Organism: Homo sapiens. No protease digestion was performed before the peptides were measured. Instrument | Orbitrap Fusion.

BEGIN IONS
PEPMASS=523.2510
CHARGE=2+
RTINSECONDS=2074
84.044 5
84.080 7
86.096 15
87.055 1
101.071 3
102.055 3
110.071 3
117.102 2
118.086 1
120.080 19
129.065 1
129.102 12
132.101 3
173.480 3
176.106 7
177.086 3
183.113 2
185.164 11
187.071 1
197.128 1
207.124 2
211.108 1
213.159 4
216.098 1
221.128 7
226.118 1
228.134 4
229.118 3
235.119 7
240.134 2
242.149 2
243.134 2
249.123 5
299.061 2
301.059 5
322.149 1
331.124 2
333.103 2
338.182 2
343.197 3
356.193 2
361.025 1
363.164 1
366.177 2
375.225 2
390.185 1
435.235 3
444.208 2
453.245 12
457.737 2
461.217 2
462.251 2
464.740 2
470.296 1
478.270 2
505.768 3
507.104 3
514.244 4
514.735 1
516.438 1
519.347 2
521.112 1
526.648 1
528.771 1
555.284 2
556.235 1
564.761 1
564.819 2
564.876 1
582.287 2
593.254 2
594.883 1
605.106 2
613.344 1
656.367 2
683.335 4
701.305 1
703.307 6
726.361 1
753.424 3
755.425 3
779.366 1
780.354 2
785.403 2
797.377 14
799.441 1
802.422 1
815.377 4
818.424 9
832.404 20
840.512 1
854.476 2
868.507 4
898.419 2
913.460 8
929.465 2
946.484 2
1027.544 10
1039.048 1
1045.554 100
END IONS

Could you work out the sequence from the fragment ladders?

The uncharged mass of the precursor at m/z 523.2510 (2+) is 1044.487 Da.

y series from the C-terminal end, starting value H2O + H+ (19.018):
y1 132.101: +113.083 = L/I
y3 356.193: +224.092 = possibly H + S
y4 453.245: +97.052 = P
y5 582.287: +129.042 = E
y6 683.335: +101.048 = T
y7 797.377: +114.042 = N
y8 898.419: +101.042 = T
Mass difference, last y ion to MH+: 147.08 = F

The b series is read from the N-terminus and starts from a proton (1.007):
b2 249.123: +248.116 = possibly F + T
b3 363.164: +114.041 = N
b5 593.254: +230.090 = possibly E + T, or M + V

That gives FTNTEP<224.092>L; these steps do not settle the rest. Read L as L or I.

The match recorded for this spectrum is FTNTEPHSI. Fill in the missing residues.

The gap of 224.092 is HS, calculated 224.091.
The peptide's calculated mass is 1044.488 Da.

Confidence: secure
What each peak is:
  84.044 Imm-E-H2O
  86.096 Imm-L/I
  87.055 Imm-N
  102.055 Imm-E
  110.071 Imm-H
  120.080 Imm-F
  132.101 y1
  221.128 a2
  249.123 b2
  322.149 internal PHS
  338.182 y3-H2O
  356.193 y3
  363.164 b3
  390.185 y7-H2O++
  435.235 y4-H2O
  453.245 y4
  514.244 prec-H2O++
  514.735 prec-NH3++
  582.287 y5
  593.254 b5
  683.335 y6
  779.366 y7-H2O
  780.354 y7-NH3
  797.377 y7
  898.419 y8